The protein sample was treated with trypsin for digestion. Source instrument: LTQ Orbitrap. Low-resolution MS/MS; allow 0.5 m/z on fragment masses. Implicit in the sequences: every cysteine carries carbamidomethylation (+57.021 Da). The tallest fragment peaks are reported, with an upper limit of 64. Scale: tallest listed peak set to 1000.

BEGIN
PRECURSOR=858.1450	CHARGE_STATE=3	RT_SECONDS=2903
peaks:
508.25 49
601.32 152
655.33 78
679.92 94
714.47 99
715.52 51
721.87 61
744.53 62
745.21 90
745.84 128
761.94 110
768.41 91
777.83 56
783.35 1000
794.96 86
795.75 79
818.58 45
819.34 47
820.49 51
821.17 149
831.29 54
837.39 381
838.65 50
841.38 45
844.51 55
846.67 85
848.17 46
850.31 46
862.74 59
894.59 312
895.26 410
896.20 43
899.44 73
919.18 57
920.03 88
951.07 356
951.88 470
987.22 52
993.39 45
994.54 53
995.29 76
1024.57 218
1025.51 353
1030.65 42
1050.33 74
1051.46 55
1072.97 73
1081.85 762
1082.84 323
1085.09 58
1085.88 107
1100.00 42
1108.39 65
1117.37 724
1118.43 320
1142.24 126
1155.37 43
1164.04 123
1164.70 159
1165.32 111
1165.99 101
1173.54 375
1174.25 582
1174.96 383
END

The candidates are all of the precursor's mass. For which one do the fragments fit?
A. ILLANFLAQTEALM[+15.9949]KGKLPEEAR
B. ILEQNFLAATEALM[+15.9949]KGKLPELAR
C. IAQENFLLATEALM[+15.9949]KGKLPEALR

Selected: A, ILLANFLAQTEALM[+15.9949]KGKLPEEAR. How many b and y ions does each candidate match? 17 for A, 4 for B and 1 for C.

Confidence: firm
Fragment assignments: 601.32 is y5+; 679.92 is y12++; 714.47 is y6+; 715.52 is y6+ isotope; 744.53 is y13++; 794.96 is y14++; 837.39 is b15++; 838.65 is b8-H2O+; 894.59 is y16++; 951.07 is y17++; 1024.57 is y18++; 1081.85 is y19++; 1085.88 is b10+; 1117.37 is y20++; 1173.54 is y21++; 1174.96 is y10+